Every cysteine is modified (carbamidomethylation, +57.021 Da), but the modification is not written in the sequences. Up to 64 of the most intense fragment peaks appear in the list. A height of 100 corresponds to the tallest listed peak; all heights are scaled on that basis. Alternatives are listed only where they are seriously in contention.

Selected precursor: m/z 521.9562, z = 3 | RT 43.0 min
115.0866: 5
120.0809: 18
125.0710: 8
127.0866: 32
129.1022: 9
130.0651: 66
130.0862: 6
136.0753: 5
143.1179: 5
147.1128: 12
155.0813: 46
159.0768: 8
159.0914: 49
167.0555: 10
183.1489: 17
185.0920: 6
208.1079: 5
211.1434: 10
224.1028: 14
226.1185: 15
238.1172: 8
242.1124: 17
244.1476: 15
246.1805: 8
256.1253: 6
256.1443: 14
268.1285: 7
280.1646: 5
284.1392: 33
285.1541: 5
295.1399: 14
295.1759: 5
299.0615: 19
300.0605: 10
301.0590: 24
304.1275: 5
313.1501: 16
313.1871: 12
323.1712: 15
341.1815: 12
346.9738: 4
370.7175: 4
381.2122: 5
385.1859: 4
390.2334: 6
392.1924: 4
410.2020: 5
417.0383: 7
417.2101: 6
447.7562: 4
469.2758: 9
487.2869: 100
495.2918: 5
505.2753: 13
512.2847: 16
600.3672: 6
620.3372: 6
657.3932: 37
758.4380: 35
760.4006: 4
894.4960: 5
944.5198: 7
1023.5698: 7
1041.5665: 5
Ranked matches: {"GPASPLPWTGLPGSVK": "99%"}
Modified residues: none
Mass error: +0.7 ppm
Cleavages seen: 13 of 15
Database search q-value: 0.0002
Ion assignments: 127.0866: a2+, 129.1022: y1-H2O+, 130.0862: y1-NH3+, 147.1128: y1+, 155.0813: b2+, 159.0768: AS internal, 159.0914: immonium W, 183.1489: PL-CO internal, 185.0920: SP internal, 208.1079: b3-H2O+, 211.1434: PL internal, 224.1028: PGS-H2O internal, 226.1185: b3+, 242.1124: PGS internal, 244.1476: y5++, 246.1805: y2+, 256.1443: PW-CO internal, 284.1392: PW internal, 285.1541: a4+, 295.1399: b4-H2O+, 313.1501: b4+, 341.1815: PGSV internal, 370.7175: y8-H2O++, 385.1859: PWT internal, 390.2334: y4+, 392.1924: b5-H2O+, 410.2020: b5+, 469.2758: y5-H2O+, 487.2869: y5+, 505.2753: b6-H2O+, 512.2847: y10-H2O++, 600.3672: y6+, 620.3372: b7+, 657.3932: y7+, 758.4380: y8+, 944.5198: y9+, 1023.5698: y10-H2O+, 1041.5665: y10+

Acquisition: Source organism: Salmo salar. The sample: material: blood serum. Proteolysis was carried out with trypsin. Tandem mass spectra were obtained on Q Exactive by means of HCD fragmentation.